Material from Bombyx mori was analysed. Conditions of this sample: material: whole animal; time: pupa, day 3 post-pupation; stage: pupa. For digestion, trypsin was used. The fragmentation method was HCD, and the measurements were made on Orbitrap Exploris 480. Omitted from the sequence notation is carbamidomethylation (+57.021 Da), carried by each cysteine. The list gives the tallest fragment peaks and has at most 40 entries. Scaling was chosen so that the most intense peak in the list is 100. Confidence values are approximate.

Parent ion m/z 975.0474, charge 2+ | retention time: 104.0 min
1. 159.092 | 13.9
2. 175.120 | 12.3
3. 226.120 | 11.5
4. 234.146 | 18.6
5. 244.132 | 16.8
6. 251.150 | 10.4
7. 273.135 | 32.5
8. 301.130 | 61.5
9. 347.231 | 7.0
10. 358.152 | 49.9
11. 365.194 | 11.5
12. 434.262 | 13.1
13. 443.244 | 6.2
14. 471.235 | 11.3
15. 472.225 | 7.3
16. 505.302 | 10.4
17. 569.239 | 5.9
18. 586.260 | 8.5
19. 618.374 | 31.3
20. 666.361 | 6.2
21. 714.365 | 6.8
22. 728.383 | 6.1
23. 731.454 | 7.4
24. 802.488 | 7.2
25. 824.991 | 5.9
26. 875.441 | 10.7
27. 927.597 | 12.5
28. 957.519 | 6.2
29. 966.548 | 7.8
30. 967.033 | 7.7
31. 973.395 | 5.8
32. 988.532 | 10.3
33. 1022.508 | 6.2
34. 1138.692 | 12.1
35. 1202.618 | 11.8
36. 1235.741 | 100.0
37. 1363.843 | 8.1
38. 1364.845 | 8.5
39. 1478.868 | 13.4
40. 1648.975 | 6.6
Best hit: NWGIDKPPNPLVLASLSK, 99%
Modified residues: none
Chemical formula: C90H145N23O25
Calculated mass: 1948.0782 Da
Error: +1.1 ppm
Precursor neutral mass: 1948.080 Da
Ion assignments: immonium W = 159.092, y2 = 234.146, internal DK = 244.132, a2 = 273.135, b2 = 301.130, y3 = 347.231, b3 = 358.152, y4 = 434.262, a4 = 443.244, b4 = 471.235, internal WGID = 472.225, y5 = 505.302, b5-NH3 = 569.239, b5 = 586.260, y6 = 618.374, b12^2+ = 666.361, b6 = 714.365, y16^2+ = 824.991, y9 = 927.597, p-NH3^2+ = 966.548, b9 = 1022.508, y11 = 1138.692, y12 = 1235.741, y13 = 1363.843, y13 isotope = 1364.845, y14 = 1478.868, y16 = 1648.975